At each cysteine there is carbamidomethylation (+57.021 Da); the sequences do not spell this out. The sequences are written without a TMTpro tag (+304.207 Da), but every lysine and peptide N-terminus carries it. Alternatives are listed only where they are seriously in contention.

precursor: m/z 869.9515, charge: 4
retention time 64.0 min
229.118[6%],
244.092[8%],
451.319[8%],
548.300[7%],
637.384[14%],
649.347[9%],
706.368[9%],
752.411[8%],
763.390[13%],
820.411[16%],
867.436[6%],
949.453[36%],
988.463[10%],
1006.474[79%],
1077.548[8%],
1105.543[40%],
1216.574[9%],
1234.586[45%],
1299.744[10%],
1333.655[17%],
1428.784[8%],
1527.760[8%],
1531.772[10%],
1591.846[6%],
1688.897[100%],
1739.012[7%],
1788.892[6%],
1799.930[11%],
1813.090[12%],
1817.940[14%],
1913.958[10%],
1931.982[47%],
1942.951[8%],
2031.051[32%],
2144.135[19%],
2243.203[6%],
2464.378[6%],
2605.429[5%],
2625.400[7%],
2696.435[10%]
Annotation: y1 +K = 451.319 | y3 +GE = 637.384 | y4 +D = 752.411 | y5 +D = 867.436 | y6 +K = 1299.744 | y7 +E = 1428.784 | y8 +Y = 1591.846 | y9 +P = 1688.897 | y10 +E = 1817.940 | y11 +N = 1931.982 | y12 +V = 2031.051 | y13 +L = 2144.135 | y14 +V = 2243.203 | b2 +NE = 548.300 | b3 +T = 649.347 | b4 +G = 706.368 | b5 +G = 763.390 | b6 +G = 820.411 | b7 +E = 949.453 | b8 +G = 1006.474 | b9 +V = 1105.543 | b10 +E = 1234.586 | b11 +V = 1333.655 | b15 = 1788.892 | y10-H2O = 1799.930 | y11-H2O = 1913.958 | b8-H2O = 988.463 | b10-H2O = 1216.574 | a9 = 1077.548 | internal VE = 229.118 | internal NE = 244.092
Candidates, best first: {"NETGGGEGVEVLVNEPYEKDDGEK": 0.99}
Monoisotopic mass: 3475.7776 Da; Mass error: -0.2 ppm; Backbone bonds with an ion: 21 of 23; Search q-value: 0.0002; Species: Rattus norvegicus; Precursor neutral mass: 3475.777 Da

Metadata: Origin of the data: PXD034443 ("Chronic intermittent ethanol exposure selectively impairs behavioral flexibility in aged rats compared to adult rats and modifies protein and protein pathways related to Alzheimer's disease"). organism=Rattus norvegicus. Sample conditions: material: hippocampus; time: aged (70 weeks old at start); tmt mix: ethanol gavage and water gavage rats; fraction: 11. The peptides result from digestion with trypsin. Spectra from Q Exactive HF.